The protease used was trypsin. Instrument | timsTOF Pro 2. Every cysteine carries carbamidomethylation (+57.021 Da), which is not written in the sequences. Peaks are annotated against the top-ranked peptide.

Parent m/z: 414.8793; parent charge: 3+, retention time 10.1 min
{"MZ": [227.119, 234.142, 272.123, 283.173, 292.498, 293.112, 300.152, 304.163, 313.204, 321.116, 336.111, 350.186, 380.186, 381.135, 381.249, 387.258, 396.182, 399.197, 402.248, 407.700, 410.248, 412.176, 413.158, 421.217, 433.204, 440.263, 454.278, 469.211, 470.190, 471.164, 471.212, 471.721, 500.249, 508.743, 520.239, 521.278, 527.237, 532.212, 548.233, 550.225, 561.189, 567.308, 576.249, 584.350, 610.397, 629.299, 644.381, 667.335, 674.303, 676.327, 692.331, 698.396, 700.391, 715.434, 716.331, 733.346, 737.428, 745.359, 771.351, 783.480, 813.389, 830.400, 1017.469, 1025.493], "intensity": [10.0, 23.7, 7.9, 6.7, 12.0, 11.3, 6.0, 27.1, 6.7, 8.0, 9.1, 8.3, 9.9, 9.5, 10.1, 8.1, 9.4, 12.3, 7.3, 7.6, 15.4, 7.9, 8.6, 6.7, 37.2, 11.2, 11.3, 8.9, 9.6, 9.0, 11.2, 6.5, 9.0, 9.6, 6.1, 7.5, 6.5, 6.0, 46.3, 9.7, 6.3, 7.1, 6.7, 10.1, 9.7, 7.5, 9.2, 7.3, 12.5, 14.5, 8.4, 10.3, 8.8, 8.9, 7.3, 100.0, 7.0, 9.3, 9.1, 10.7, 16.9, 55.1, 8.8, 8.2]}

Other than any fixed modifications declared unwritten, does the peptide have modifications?
No.

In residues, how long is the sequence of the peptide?
11 amino acid residues.

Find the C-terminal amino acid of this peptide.
That is arginine (R).

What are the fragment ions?
mz,ion
304.163,y2
433.204,y3
548.233,y4
567.308,b6
676.327,y5
733.346,y6
830.400,y7

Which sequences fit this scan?
- IIGEPGKDEER | 99%

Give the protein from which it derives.
Rho GTPase-activating protein 30 (Arhgap30, Q640N3), residues 739 to 749.

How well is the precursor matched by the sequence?
From the calculated m/z, 414.8823, an error of -7.3 ppm follows.